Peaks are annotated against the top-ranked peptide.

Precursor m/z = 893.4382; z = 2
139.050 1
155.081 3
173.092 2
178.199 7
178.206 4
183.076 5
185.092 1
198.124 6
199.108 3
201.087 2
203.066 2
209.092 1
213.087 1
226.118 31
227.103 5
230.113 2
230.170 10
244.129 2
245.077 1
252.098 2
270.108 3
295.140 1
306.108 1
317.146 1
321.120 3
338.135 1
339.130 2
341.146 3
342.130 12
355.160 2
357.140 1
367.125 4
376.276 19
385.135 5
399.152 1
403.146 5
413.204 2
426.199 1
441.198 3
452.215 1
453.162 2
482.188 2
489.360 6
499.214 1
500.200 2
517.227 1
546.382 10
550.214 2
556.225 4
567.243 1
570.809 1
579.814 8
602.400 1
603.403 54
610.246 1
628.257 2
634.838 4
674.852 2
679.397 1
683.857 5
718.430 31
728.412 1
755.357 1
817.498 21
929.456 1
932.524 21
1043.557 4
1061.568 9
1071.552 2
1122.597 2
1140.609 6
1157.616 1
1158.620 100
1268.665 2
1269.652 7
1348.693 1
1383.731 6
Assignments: y9+ (1158.620); y4+ (603.403); y5+ (718.430); internal PQ (226.118); y6+ (817.498); y7+ (932.524); y1+ (376.276); internal PED (342.130); tag ion (230.170); y3+ (546.382); y8+ (1061.568); y9++ (579.814); y10-NH3+ (1269.652); y11+ (1383.731); y9-H2O+ (1140.609); y2+ (489.360); internal PQ-CO (198.124); b4-H2O+ (385.135); y11-NH3++ (683.857); b4+ (403.146); b2-H2O+ (183.076); internal PE (227.103); internal PEDVD (556.225); y10-H2O++ (634.838); y8-H2O+ (1043.557); internal DPQ (341.146); internal PEDV (441.198); b3-H2O+ (270.108); internal PE-CO (199.108); b2+ (201.087); b6+ (628.257); a2+ (173.092); b5+ (500.200); b5-H2O+ (482.188); y10-H2O+ (1268.665); internal SD (203.066); internal QPE (355.160); internal PE-H2O (209.092); internal PQPED (567.243); internal DP-CO (185.092); b6-H2O+ (610.246); y9-H2O++ (570.809); internal DP (213.087); internal PQPE (452.215); internal ED (245.077)
Proposed peptide: EASDPQPEDVDGGLK[+229.1629]
Probability: 99%
Formula: C72[13C]4H121N18[15N]O30
Error: -0.7 ppm
Backbone bonds with an ion: 12 of 14
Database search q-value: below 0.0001
Protein match: F-actin-capping protein subunit alpha-1 (Capza1, P47753)
Order taken from the database: E1-A2, S3-D4

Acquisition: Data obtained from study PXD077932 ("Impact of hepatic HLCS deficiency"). The specimen is from Mus musculus. Study of how liver-specific loss of the biotin ligase Hlcs, which removes all biotin-dependent carboxylation, changes the liver proteome. Livers of 24 h fasted Hlcs floxed mice injected with eGFP (control) or iCre virus were pooled in one TMT 10-plex set and fractionated into 24 fractions. The sample: run type: fraction series; material: liver; genotype: Hlcs floxed; time: 24 h fasted; tmt mix: eGFP-injected control and iCre-injected Hlcs liver knockout; fraction: 20. The proteins underwent trypsin digestion. Instrument: Orbitrap Fusion Lumos, HCD.